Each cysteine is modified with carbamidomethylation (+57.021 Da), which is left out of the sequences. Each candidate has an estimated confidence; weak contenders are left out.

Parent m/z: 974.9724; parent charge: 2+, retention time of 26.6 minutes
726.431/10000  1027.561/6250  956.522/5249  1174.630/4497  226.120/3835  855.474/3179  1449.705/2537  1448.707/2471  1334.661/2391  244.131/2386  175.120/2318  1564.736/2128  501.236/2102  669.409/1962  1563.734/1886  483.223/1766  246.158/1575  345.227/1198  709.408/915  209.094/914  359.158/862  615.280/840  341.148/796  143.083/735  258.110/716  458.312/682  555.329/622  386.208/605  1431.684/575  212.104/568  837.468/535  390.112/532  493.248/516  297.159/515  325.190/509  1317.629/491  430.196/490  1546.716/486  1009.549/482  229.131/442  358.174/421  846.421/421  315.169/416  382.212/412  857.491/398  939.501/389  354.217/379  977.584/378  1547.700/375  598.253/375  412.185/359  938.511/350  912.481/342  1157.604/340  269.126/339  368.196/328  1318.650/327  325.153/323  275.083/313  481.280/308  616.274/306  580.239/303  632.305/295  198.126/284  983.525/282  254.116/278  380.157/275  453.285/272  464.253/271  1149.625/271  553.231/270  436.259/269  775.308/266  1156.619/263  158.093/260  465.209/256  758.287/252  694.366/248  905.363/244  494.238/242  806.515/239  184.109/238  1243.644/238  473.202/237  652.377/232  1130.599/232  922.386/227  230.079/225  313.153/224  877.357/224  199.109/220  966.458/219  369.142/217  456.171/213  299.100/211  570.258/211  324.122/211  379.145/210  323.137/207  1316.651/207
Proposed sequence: AADKDNCFATEGPNLVAR (high, 99%)
Precursor error: +9.9 ppm
Matched intensity: 81%
Source protein: Albumin (Alb, P02770)
Position in protein: 585-602
Precursor neutral mass: 1947.930 Da
Residues the ladder does not order: P13-N14
Interpreted peaks:
- b2, 143.083
- y1-NH3, 158.093
- y1, 175.120
- PN-CO internal, 184.109
- PN internal, 212.104
- y2-NH3, 229.131
- DN internal, 230.079
- DK internal, 244.131
- y2, 246.158
- b3, 258.110
- GPN internal, 269.126
- NC internal, 275.083
- ADK internal, 315.169
- PNL internal, 325.190
- y3, 345.227
- KDN internal, 358.174
- DKD internal, 359.158
- b4-H2O, 368.196
- CFA internal, 379.145
- GPNL internal, 382.212
- b4, 386.208
- DNC internal, 390.112
- ADKD internal, 430.196
- y4, 458.312
- DKDN internal, 473.202
- b5-H2O, 483.223
- b5, 501.236
- y5-NH3, 555.329
- b6-NH3, 598.253
- b6, 615.280
- y6-NH3, 652.377
- y6, 669.409
- y7-NH3, 709.408
- y7, 726.431
- b7-NH3, 758.287
- b7, 775.308
- y8-H2O, 837.468
- y15++, 846.421
- y8, 855.474
- b8, 922.386
- y9-H2O, 938.511
- y9-NH3, 939.501
- y9, 956.522
- parent-NH3++, 966.458
- y10-H2O, 1009.549
- y10, 1027.561
- y11-H2O, 1156.619
- y11-NH3, 1157.604
- y11, 1174.630
- y12-H2O, 1316.651
- y12-NH3, 1317.629
- y12, 1334.661
- y13-NH3, 1431.684
- y13, 1448.707
- y13 iso1, 1449.705
- y14-NH3, 1546.716
- y14, 1563.734
- y14 iso1, 1564.736

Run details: Organisms in this study: Rattus norvegicus and Cavia porcellus. Experimental condition: run type: fraction series; material: cochlea (whole tissue); health: healthy; extract: SDS-PAGE in-gel trypsin digest; fraction: gel slice 4. Proteolysis was carried out with trypsin. For these measurements the instrument was Q Exactive and fragmentation was done by HCD.